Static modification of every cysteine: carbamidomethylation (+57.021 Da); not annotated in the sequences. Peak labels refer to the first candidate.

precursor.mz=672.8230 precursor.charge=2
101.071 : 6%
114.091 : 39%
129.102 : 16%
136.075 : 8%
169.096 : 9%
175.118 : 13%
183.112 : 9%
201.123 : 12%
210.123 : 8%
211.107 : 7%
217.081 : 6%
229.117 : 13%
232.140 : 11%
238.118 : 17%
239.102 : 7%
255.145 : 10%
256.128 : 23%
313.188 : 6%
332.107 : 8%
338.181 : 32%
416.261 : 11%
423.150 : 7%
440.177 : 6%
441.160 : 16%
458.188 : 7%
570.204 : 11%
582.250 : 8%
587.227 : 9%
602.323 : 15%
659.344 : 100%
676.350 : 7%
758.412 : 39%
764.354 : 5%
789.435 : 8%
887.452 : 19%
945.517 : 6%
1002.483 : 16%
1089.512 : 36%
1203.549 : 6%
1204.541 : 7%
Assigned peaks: 659.344 [y7], 114.091 [a1], 758.412 [y8], 1089.512 [y11], 256.128 [b2], 887.452 [y9], 238.118 [b2-H2O], 1002.483 [y10], 441.160 [b4-NH3], 602.323 [y6], 175.118 [y1], 229.117 [internal-EV], 201.123 [internal-EV-CO], 416.261 [y4], 232.140 [y2], 570.204 [b5-NH3], 587.227 [b5], 332.107 [internal-SDE], 458.188 [b4], 239.102 [b2-NH3], 211.107 [internal-EV-H2O], 1203.549 [y12], 440.177 [b4-H2O]
Hits:
- (+42.01)-VNSDEVGGEALGR (medium, 70%)
Precursor neutral mass: 1343.631 Da

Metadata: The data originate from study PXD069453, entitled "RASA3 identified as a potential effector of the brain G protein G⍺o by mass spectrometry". The sample originates from Mus musculus. Sample details: material: whole brain lysate immunoprecipitate; treatment: control IgG IP; extract: gel plug in-gel tryptic digest. For digestion, trypsin was used. Spectrometer: Q Exactive Plus.